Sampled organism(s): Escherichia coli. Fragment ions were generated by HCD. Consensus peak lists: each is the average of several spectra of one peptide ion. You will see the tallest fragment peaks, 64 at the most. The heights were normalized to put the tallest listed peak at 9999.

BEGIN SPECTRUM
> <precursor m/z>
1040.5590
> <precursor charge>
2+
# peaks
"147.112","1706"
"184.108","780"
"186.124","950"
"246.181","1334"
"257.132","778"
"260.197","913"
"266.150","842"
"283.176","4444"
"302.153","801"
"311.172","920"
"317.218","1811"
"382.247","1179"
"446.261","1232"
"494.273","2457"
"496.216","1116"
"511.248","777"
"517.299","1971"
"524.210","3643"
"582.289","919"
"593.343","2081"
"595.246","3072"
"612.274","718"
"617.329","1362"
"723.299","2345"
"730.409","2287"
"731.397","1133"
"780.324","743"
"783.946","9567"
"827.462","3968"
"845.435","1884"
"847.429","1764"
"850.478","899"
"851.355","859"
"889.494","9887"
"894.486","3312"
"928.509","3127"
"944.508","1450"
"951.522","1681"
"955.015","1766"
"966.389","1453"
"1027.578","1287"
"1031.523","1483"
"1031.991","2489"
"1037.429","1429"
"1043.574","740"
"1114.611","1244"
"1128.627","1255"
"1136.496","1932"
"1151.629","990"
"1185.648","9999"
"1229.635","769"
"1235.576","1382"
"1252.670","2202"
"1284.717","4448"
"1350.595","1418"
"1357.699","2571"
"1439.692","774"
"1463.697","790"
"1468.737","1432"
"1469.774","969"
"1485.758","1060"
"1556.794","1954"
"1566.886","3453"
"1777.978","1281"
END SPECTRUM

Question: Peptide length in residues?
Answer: Number of residues: 20.

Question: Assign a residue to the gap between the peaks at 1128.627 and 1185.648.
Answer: Observed difference: 57.021. Matching residue: glycine (G). Residue mass: 57.021.

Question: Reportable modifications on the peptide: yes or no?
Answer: Yes. To report: carboxymethylation on K7.

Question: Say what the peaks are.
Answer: y1+ at 147.112 | y2+ at 246.181 | b3+ at 302.153 | internal-PNV at 311.172 | y3+ at 317.218 | y4+ at 446.261 | internal-PNVAE at 511.248 | y5+ at 517.299 | internal-PNVAEA at 582.289 | y7+ at 730.409 | y8+ at 827.462 | y9+ at 928.509 | y10+ at 1027.578 | y11+ at 1128.627 | y12+ at 1185.648 | y13+ at 1284.717

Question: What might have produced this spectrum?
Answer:
  GLMPNPK[Carboxymethyl]VGTVTPNVAEAVK	very high, 99%

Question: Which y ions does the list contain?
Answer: y1, y2, y3, y4, y5, y7, y8, y9, y10, y11, y12 and y13.

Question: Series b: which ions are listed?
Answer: b3.